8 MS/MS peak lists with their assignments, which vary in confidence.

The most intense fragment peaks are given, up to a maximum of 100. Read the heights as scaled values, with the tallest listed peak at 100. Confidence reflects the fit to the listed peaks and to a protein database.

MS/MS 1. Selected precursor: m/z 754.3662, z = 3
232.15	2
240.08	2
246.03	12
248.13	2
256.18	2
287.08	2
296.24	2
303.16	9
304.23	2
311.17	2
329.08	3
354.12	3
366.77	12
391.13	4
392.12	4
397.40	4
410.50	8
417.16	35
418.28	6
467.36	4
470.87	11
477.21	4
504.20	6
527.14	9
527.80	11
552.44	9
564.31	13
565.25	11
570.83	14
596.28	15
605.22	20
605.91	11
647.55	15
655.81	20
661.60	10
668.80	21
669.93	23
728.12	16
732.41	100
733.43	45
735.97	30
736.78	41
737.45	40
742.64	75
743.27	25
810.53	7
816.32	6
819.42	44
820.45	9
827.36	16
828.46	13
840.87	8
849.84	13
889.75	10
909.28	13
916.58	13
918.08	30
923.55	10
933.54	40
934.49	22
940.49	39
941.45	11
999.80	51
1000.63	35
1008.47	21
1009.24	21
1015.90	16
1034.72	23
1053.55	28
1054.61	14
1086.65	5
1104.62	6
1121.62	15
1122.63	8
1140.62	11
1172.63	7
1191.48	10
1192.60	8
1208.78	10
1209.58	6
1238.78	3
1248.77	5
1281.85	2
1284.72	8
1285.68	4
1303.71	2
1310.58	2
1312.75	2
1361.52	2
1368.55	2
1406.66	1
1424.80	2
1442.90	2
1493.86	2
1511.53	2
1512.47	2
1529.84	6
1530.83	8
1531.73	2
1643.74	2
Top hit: [Carbamidomethyl]-TSYGFDVLLSSTNSPAFNAGR
Certainty: fair, 65%
Other candidates: something unlisted [speculative, 35%]
Peak labels: 232.15 = y2; 246.03 = b2; 303.16 = y3; 366.77 = y7++; 391.13 = b3-H2O; 417.16 = y4; 418.28 = y4 M+1; 467.36 = y9++; 470.87 = b8++; 552.44 = y11-H2O++; 564.31 = y5; 570.83 = b10++; 605.22 = y12++ or b11-H2O++; 655.81 = b12-H2O++; 661.60 = y13++; 732.41 = y7; 733.43 = y7 M+1; 819.42 = y8; 820.45 = y8 M+1; 827.36 = b7; 849.84 = b16++; 918.08 = y18-H2O++; 933.54 = y9; 934.49 = y9 M+1; 940.49 = b8; 941.45 = b8 M+1; 1008.47 = y19++; 1015.90 = b19++; 1053.55 = b9; 1054.61 = b9 M+1; 1104.62 = y11-NH3; 1121.62 = y11; 1140.62 = b10; 1310.58 = b12-H2O; 1529.84 = b14

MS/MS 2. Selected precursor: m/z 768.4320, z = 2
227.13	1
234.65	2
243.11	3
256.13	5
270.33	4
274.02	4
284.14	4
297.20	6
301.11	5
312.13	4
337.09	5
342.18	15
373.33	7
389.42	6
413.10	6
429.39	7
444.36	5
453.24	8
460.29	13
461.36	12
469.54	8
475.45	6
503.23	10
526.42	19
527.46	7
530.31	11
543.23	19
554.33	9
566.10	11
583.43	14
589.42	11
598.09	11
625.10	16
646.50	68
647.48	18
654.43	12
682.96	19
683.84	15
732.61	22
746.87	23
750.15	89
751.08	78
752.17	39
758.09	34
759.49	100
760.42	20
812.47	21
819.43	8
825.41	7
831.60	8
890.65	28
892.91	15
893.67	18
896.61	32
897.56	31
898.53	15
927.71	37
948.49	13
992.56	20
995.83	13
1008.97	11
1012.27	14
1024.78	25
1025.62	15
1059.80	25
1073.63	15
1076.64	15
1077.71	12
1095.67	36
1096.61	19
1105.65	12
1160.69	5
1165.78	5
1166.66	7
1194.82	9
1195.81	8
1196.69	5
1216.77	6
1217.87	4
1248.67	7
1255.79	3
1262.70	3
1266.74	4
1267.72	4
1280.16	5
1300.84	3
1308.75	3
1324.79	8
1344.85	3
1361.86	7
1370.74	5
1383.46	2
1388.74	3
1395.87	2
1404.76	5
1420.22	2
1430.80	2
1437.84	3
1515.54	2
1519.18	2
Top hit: VLEVAQHLGESVVR
Certainty: firm, 99%
Other candidates: none
Peak labels: 342.18 = b3; 373.33 = y3; 460.29 = y4; 589.42 = y5; 598.09 = y11++; 646.50 = y6; 647.48 = y6 M+1; 890.65 = b8; 896.61 = y8; 1024.78 = y9; 1025.62 = y9 M+1; 1076.64 = b10; 1095.67 = y10; 1096.61 = y10 M+1; 1194.82 = y11; 1195.81 = y11 M+1; 1262.70 = b12; 1344.85 = b13-NH3; 1361.86 = b13

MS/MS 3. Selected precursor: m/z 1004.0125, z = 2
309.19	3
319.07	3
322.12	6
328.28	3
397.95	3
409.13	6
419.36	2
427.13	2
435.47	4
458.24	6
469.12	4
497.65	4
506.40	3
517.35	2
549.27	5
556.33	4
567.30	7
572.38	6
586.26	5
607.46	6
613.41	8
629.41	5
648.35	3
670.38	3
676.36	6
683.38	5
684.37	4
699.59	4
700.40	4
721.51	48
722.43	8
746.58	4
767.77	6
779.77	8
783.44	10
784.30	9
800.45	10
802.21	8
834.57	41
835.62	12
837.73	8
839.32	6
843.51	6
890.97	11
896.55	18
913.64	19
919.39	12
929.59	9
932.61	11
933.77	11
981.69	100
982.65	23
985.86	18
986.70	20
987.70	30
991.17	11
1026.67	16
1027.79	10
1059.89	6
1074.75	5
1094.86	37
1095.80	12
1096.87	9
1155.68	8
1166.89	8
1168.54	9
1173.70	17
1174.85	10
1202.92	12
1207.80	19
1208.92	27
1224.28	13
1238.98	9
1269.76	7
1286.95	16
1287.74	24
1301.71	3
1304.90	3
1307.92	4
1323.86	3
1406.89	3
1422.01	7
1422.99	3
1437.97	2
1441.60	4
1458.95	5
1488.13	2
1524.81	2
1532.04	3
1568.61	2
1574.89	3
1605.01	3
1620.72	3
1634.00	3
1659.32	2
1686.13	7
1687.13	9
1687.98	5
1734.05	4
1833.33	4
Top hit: DVNEQDVLLFID[Carbamidomethyl]NIFR
Certainty: good, 90%
Other candidates: none
Peak labels: 435.47 = y3; 458.24 = b4; 586.26 = b5; 683.38 = b6-H2O; 721.51 = y5; 722.43 = y5 M+1; 783.44 = b7-NH3; 800.45 = b7; 834.57 = y6; 835.62 = y6 M+1; 896.55 = b8-NH3; 913.64 = b8; 981.69 = y7; 982.65 = y7 M+1; 1026.67 = b9; 1027.79 = b9 M+1; 1094.86 = y8; 1095.80 = y8 M+1; 1155.68 = b10-H2O; 1173.70 = b10; 1174.85 = b10 M+1; 1207.80 = y9; 1269.76 = b11-NH3; 1286.95 = b11; 1422.01 = y11; 1422.99 = y11 M+1; 1458.95 = b12; 1532.04 = y12-H2O

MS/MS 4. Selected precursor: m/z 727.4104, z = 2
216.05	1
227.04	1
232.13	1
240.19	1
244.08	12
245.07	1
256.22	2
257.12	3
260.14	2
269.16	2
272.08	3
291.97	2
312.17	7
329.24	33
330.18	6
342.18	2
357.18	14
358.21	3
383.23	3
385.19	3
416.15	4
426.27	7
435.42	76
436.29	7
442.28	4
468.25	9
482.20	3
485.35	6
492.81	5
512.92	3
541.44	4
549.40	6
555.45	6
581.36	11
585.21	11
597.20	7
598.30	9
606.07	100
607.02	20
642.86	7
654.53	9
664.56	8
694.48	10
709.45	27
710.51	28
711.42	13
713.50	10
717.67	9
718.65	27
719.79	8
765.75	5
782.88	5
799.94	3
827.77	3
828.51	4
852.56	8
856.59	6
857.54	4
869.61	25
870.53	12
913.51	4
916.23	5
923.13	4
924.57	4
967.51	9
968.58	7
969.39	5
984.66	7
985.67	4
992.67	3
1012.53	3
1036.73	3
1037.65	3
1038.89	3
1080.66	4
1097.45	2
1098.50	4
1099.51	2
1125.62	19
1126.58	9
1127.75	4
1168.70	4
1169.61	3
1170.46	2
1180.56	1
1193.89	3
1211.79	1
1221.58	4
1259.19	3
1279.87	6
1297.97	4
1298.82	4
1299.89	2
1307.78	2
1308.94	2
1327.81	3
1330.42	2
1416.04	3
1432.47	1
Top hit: [Carbamidomethyl]-ADILDSALLRPGR
Certainty: fair, 65%
Other candidates: AD[Carbamidomethyl]ILDSALLRPGR [speculative, 5%]; something unlisted [speculative, 30%]
The fragments leave the site open.
Peak labels (best match): 216.05 = a2; 232.13 = y2; 244.08 = b2; 312.17 = y3-NH3; 329.24 = y3 or a3; 357.18 = b3; 358.21 = b3 M+1; 435.42 = y8++; 442.28 = a4; 468.25 = y4-NH3; 485.35 = y4; 492.81 = y9++; 549.40 = y10++; 581.36 = y5-NH3; 585.21 = b5; 598.30 = y5; 606.07 = y11++; 654.53 = y12-H2O++; 694.48 = y6-NH3; 711.42 = y6; 718.65 = p-H2O++; 852.56 = y8-NH3; 869.61 = y8; 870.53 = y8 M+1; 967.51 = y9-NH3; 968.58 = y9-NH3 M+1; 984.66 = y9; 985.67 = y9 M+1; 1080.66 = y10-NH3; 1125.62 = b10; 1126.58 = b10 M+1; 1307.78 = y12-H2O

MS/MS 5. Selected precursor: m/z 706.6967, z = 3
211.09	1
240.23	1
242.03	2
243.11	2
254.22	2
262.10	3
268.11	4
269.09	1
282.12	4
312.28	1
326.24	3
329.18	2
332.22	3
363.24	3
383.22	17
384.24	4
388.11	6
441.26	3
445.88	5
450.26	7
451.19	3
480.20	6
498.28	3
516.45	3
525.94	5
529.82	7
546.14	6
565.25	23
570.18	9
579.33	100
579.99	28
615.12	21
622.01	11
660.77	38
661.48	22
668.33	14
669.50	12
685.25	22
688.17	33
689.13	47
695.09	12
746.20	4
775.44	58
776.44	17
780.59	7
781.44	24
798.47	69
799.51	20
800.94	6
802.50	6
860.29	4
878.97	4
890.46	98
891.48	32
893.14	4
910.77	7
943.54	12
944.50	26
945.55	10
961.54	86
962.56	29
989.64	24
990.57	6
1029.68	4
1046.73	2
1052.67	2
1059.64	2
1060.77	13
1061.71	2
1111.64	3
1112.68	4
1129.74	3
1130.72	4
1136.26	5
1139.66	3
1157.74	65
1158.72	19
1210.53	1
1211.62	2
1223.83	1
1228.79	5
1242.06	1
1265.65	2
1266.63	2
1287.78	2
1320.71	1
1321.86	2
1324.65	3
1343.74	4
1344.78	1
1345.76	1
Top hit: QISE[Carbamidomethyl]LGIYPAVDPLDSTSR
Certainty: fair, 75%
Other candidates: [Carbamidomethyl]-QISELGIYPAVDPLDSTSR [speculative, 10%]
The fragments leave the site open.
Peak labels (best match): 262.10 = y2; 329.18 = b3; 363.24 = y3; 445.88 = y8++; 450.26 = y4; 498.28 = b4-NH3; 529.82 = b9++; 565.25 = y5; 579.33 = y11++; 615.12 = b11++; 660.77 = y12++; 668.33 = b6-NH3; 685.25 = b6; 775.44 = y7; 776.44 = y7 M+1; 781.44 = b7-NH3; 798.47 = b7; 799.51 = b7 M+1; 802.50 = y15++; 890.46 = y8; 891.48 = y8 M+1; 943.54 = b8-H2O; 944.50 = b8-NH3; 945.55 = b8-NH3 M+1; 961.54 = b8; 962.56 = b8 M+1; 989.64 = y9; 990.57 = y9 M+1; 1111.64 = b10-H2O; 1129.74 = b10; 1157.74 = y11; 1158.72 = y11 M+1; 1211.62 = b11-NH3; 1228.79 = b11; 1320.71 = y12; 1343.74 = b12; 1344.78 = b12 M+1

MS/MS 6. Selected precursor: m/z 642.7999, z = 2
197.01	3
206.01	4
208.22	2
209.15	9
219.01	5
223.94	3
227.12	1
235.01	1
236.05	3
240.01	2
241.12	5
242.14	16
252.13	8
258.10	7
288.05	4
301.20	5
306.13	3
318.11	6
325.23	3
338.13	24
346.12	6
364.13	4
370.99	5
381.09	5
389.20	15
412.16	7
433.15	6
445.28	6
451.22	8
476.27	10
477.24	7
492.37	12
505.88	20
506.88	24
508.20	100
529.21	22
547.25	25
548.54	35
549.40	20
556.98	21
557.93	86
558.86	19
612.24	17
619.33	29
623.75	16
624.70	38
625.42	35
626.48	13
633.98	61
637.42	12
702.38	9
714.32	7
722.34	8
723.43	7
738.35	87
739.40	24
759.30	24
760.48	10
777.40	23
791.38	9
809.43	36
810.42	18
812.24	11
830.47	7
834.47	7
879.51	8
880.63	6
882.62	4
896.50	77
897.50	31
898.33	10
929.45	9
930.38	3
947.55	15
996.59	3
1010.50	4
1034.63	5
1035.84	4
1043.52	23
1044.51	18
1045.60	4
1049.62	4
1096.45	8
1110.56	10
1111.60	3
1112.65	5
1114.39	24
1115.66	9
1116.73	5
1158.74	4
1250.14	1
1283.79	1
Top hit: AVAM[Oxidation]SATEGLM[Dioxidation]R
Certainty: good, 90%
Other candidates: none
Peak labels: 242.14 = b3; 338.13 = y2; 389.20 = b4; 433.15 = y3-H2O; 451.22 = y3; 476.27 = b5; 508.20 = y4; 529.21 = b6-H2O; 547.25 = b6; 557.93 = y10++; 619.33 = y5-H2O; 633.98 = p-H2O++; 637.42 = y5; 738.35 = y6; 739.40 = y6 M+1; 759.30 = b8-H2O; 760.48 = b8-H2O M+1; 777.40 = b8; 791.38 = y7-H2O; 809.43 = y7; 810.42 = y7 M+1; 834.47 = b9; 896.50 = y8; 897.50 = y8 M+1; 929.45 = b10-H2O; 930.38 = b10-H2O M+1; 947.55 = b10; 1043.52 = y9; 1044.51 = y9 M+1; 1096.45 = y10-H2O; 1110.56 = b11; 1111.60 = b11 M+1; 1114.39 = y10

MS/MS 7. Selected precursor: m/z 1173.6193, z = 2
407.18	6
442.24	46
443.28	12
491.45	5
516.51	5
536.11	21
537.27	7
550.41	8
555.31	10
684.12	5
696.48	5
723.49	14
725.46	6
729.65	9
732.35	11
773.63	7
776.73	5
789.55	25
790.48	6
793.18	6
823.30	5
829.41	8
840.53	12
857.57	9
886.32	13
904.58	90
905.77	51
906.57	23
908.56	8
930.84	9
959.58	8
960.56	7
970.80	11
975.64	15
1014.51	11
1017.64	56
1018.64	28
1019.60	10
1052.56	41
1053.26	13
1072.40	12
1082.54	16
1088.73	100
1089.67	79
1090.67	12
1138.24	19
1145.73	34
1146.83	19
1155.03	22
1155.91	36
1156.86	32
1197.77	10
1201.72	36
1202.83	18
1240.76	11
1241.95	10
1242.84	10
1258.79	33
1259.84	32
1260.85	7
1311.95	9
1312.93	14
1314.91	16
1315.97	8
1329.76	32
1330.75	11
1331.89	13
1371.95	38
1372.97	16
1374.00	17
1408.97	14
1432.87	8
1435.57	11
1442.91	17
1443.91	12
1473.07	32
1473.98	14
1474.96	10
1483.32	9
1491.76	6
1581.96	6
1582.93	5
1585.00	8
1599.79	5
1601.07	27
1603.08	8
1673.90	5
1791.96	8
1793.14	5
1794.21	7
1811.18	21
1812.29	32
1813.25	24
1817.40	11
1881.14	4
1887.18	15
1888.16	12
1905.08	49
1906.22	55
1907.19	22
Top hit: [Carbamidomethyl]-SVYEPLQTGLIAIDSM[Oxidation]IPIGR
Certainty: fair, 75%
Other candidates: something unlisted [speculative, 25%]
Peak labels: 407.18 = b3; 442.24 = y4; 443.28 = y4 M+1; 789.55 = y7; 790.48 = y7 M+1; 857.57 = b7-NH3; 904.58 = y8; 905.77 = y8 M+1; 970.80 = y18++; 975.64 = b8; 1014.51 = b9-H2O; 1017.64 = y9; 1018.64 = y9 M+1; 1088.73 = y10; 1089.67 = y10 M+1; 1145.73 = b10; 1146.83 = b10 M+1; 1201.72 = y11; 1202.83 = y11 M+1; 1240.76 = b11-H2O; 1241.95 = b11-H2O M+1; 1258.79 = b11; 1259.84 = b11 M+1; 1314.91 = y12; 1315.97 = y12 M+1; 1329.76 = b12; 1330.75 = b12 M+1; 1371.95 = y13; 1372.97 = y13 M+1; 1442.91 = b13; 1443.91 = b13 M+1; 1473.07 = y14; 1473.98 = y14 M+1; 1601.07 = y15; 1791.96 = b16; 1794.21 = y17-NH3; 1811.18 = y17; 1905.08 = b17; 1906.22 = b17 M+1

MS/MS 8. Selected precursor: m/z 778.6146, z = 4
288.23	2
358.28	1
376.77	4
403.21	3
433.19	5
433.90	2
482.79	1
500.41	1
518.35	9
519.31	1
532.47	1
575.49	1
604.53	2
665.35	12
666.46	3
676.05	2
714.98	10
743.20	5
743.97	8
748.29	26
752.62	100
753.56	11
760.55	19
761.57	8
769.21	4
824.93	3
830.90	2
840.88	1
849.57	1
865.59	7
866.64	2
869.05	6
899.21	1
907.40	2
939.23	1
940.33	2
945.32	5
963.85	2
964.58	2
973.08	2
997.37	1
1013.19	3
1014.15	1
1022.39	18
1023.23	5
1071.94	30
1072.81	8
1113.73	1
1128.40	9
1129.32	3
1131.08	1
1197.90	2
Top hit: none found

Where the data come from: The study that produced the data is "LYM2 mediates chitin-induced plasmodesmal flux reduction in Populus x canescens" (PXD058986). The sample analysed here came from Populus tremula x Populus alba. enzyme=trypsin. Instrument used: LTQ Orbitrap Velos. MS2 resolution: low (0.5 m/z tolerance).